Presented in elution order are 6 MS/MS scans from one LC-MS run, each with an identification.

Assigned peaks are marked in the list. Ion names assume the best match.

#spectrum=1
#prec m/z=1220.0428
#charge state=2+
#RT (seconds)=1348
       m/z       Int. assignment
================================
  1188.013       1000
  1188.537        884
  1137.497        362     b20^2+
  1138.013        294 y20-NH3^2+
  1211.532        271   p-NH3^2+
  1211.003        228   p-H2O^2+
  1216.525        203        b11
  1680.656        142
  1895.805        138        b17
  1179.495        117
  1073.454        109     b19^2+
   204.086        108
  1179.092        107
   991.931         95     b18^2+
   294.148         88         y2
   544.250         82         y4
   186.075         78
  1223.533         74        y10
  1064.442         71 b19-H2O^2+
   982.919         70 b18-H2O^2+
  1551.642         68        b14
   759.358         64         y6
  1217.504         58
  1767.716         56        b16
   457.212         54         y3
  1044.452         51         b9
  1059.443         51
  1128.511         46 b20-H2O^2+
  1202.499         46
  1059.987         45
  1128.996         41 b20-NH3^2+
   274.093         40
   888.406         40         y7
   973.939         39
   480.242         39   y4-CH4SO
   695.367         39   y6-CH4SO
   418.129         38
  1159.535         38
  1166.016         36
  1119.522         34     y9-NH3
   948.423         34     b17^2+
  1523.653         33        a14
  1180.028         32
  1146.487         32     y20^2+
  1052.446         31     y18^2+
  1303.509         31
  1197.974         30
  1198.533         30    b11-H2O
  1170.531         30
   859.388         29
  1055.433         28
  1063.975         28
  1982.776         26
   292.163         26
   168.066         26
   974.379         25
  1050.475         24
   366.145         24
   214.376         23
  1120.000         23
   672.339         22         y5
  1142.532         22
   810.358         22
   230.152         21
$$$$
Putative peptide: FTSSTSYNRGDSTFESKSYKM(ox)
Reliability: strong
Runners-up: nothing close
Precursor error: +0.6 ppm
Precursor neutral mass: 2438.071 Da

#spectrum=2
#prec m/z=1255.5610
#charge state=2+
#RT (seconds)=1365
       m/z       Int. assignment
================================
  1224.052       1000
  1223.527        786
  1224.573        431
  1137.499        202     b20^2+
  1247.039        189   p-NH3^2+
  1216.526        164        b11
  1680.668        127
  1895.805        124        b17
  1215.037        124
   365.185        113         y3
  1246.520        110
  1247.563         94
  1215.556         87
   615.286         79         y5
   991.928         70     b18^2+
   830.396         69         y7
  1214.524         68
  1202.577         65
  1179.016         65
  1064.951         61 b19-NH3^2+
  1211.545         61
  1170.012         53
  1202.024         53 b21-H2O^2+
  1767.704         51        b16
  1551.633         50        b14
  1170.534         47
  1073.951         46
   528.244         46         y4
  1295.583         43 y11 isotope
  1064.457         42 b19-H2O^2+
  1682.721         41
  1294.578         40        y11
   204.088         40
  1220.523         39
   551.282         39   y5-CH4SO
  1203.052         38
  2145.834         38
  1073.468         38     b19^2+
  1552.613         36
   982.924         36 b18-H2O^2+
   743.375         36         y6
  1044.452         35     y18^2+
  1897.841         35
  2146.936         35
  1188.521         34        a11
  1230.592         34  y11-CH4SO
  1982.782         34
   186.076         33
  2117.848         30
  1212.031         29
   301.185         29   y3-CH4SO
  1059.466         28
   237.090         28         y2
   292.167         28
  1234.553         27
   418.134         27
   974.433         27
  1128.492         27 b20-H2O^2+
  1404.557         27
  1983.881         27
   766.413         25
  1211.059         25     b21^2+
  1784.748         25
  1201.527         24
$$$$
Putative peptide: FTSSTSYNRGDSTFESKSYKM(ox)A
Reliability: strong
Runners-up: nothing close
Precursor error: +0.3 ppm
Precursor neutral mass: 2509.107 Da

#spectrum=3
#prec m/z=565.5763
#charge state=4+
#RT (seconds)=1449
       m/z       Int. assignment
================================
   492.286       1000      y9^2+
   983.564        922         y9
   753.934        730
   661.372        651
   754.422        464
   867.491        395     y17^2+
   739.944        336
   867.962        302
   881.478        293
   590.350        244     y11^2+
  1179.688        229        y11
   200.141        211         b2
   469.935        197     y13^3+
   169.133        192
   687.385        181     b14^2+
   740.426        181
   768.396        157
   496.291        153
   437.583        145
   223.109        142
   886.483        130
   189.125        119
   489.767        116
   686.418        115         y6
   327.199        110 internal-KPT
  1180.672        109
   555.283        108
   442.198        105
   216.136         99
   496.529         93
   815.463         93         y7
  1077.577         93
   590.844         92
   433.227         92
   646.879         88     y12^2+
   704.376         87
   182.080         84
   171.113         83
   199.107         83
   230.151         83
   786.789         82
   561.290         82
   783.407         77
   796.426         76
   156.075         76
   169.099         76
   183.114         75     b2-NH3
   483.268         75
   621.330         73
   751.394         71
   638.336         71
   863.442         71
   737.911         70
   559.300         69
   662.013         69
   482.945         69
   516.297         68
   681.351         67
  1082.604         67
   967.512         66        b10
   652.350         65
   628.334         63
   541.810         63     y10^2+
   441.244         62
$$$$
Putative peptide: AKPTKPAASDLPVPAEGVRNIK
Reliability: strong
Runners-up: nothing close
Precursor error: +0.6 ppm
Precursor neutral mass: 2258.276 Da

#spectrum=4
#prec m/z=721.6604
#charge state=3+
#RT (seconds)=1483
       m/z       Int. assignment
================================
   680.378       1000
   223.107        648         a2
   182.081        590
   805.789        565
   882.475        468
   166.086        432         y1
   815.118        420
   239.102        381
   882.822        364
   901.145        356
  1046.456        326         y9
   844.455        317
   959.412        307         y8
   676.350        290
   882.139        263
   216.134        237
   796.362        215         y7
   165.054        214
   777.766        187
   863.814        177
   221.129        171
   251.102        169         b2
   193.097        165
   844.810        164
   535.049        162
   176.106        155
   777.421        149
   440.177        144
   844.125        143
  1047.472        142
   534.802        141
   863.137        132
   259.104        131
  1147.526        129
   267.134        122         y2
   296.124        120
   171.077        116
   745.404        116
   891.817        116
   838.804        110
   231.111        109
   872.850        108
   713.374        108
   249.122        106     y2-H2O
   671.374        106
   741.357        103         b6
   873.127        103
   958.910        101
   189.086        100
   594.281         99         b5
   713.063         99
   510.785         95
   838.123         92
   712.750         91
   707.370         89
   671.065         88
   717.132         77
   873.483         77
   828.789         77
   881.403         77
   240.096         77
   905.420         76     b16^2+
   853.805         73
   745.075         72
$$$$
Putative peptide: SYSKQFTSSTSYNRGDSTF
Reliability: very strong
Runners-up: nothing close
Precursor error: +1.9 ppm
Precursor neutral mass: 2161.959 Da

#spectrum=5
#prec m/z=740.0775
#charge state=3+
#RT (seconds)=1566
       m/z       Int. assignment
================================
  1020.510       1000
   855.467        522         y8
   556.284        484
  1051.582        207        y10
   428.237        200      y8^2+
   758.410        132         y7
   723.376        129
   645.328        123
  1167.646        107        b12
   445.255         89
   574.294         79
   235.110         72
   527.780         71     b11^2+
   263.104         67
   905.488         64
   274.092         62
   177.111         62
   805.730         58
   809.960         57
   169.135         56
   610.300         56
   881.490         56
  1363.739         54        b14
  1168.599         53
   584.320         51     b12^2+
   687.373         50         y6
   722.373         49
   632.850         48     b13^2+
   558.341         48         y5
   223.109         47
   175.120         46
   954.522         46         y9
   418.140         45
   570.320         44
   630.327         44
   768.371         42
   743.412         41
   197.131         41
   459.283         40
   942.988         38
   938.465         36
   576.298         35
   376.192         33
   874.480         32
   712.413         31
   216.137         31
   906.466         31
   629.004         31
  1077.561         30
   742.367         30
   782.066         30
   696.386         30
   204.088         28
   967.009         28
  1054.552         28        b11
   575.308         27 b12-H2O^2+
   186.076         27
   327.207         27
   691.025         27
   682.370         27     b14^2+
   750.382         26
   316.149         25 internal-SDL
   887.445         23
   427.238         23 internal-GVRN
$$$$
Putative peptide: SAKPTKPAASDLPVPAEGVRNI
Reliability: strong
Runners-up: nothing close
Precursor error: -0.5 ppm
Precursor neutral mass: 2217.211 Da

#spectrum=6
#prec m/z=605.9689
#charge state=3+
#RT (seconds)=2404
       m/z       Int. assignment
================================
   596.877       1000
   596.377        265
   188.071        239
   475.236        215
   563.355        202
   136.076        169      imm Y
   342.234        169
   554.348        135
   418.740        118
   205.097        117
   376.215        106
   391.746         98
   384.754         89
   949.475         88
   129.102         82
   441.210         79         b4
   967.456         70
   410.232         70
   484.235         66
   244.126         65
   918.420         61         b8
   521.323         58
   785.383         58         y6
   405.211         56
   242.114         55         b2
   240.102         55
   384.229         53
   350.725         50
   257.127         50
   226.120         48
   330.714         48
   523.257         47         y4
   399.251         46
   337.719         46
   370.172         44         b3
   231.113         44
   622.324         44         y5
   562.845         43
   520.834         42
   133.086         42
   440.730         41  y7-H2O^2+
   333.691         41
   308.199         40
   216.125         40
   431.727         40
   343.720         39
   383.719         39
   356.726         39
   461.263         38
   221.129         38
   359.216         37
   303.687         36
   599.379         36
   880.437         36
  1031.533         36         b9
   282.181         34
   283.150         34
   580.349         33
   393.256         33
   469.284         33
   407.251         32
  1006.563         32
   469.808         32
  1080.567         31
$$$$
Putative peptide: (ac)-AQQAADKYLYVDKNF
Reliability: strong
Runners-up: nothing close
Precursor error: +0.5 ppm
Precursor neutral mass: 1814.885 Da

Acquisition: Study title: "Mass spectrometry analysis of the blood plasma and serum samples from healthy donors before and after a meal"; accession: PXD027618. Origin (species): Homo sapiens. The sample: material: blood serum; clinical group: healthy; extract: endogenous peptides (below 10 kDa ultrafiltrate, C18 desalted). No digest: the peptides were measured without adding a protease. Acquisition instrument: Q Exactive HF.